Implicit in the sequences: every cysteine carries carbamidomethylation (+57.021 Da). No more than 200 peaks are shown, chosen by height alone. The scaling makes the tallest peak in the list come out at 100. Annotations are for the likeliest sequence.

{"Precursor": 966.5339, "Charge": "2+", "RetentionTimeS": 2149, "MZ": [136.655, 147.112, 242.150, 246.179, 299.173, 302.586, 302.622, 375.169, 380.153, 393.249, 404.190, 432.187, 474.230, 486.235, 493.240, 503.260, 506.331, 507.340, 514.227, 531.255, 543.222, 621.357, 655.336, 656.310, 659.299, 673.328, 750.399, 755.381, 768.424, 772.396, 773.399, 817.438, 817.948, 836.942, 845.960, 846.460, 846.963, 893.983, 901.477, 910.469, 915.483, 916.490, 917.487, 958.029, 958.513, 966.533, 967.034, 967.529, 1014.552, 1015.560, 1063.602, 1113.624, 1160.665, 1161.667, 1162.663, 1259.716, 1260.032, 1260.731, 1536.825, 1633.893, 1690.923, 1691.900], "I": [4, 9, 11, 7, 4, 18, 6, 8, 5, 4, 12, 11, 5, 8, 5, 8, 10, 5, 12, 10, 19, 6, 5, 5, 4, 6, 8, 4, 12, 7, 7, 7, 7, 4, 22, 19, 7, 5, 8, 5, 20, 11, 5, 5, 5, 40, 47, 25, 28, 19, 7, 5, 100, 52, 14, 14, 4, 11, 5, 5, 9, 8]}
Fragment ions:
y1 +K	147.112
y2 +V	246.179
y3 +F	393.249
y4 +L	506.331
y5 +D	621.357
y6 +E	750.399
y9 +GKK	1063.602
y10 +P	1160.665
y11 +V	1259.716
y13 +NY	1536.825
y14 +P	1633.893
y14 2+	817.438
y15 +G	1690.923
y15 2+	845.960
b2 +IQ	242.150
b3 +G	299.173
b6 +PNY	673.328
b7 +V	772.396
y15-H2O 2+	836.942
y16-NH3 2+	901.477
b5-NH3	493.240
b6-NH3	656.310
b7-NH3	755.381
prec-NH3 2+	958.029
prec 2+	966.533
internal-GPNY	432.187
internal-PNYV	474.230
internal-PGKKED	655.336
b7 isotope	773.399
y15 2+ isotope	846.460
y15 2+ 2nd isotope	846.963
prec 2+ isotope	967.034
prec 2+ 2nd isotope	967.529
y10 isotope	1161.667
y10 2nd isotope	1162.663
Peptide matches:
1. IQGPNYVPGKKEDLFVK, 99%
Modified residues: none | Error: +0.8 ppm | Intensity explained: 65% | Bond coverage: 12 of 16 | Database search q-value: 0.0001 | Source protein: Elongation factor 2 (ASPBRDRAFT_400991, A0A1L9UWY7) | Taxon: Aspergillus brasiliensis

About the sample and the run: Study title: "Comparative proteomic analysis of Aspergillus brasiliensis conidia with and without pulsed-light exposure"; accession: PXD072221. The material is from Aspergillus brasiliensis CBS 101740. Experimental condition: strain: CBS 101740; material: conidia; treatment: untreated control; dose: 0 J/cm2. Digestion was done with trypsin. MS instrument: Q Exactive HF.